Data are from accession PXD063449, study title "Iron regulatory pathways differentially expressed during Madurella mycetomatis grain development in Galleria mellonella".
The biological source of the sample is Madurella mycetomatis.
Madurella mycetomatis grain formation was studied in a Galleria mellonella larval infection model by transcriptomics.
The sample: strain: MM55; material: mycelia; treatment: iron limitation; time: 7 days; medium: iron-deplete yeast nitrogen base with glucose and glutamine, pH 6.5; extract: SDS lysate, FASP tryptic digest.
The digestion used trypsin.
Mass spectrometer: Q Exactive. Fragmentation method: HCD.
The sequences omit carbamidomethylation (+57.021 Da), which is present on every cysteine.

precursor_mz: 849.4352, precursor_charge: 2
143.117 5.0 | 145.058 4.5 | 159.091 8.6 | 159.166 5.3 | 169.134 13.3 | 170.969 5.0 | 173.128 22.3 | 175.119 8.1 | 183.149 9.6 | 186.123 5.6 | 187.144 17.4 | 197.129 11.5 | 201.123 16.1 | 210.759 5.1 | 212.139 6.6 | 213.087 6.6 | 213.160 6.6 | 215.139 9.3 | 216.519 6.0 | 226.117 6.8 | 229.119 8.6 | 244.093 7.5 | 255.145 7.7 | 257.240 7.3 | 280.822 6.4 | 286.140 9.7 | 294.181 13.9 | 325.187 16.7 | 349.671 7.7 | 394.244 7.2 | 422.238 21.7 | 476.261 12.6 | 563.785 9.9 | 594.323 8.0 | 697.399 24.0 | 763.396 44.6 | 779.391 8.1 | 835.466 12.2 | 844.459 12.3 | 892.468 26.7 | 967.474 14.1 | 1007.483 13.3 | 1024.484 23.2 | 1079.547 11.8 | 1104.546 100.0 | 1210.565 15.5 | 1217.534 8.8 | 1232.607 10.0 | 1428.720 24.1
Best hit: TAPPVQPDIWSSFPR
P(correct): 99%
Alternatives: none in contention
Mods: none
Formula: C79H116N20O22
Calculated monoisotopic mass: 1696.8573 Da
Mass error: -0.9 ppm
Cleavages seen: 8 of 14
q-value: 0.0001
Protein: glycogenin glucosyltransferase (MMYC01_201449, A0A175WEP3)
Location: 533-547
Protein's organism: Madurella mycetomatis
Precursor neutral mass: 1696.856 Da
What each peak is:
- y1, 175.119
- y6, 779.391
- y7, 892.468
- y8, 1007.483
- y9, 1104.546
- y10, 1232.607
- y12, 1428.720
- y13++, 763.396
- b6, 594.323
- y2-NH3, 255.145
- internal-PPV, 294.181
- internal-PVQ, 325.187
- internal-PPVQ, 422.238
- immonium W, 159.091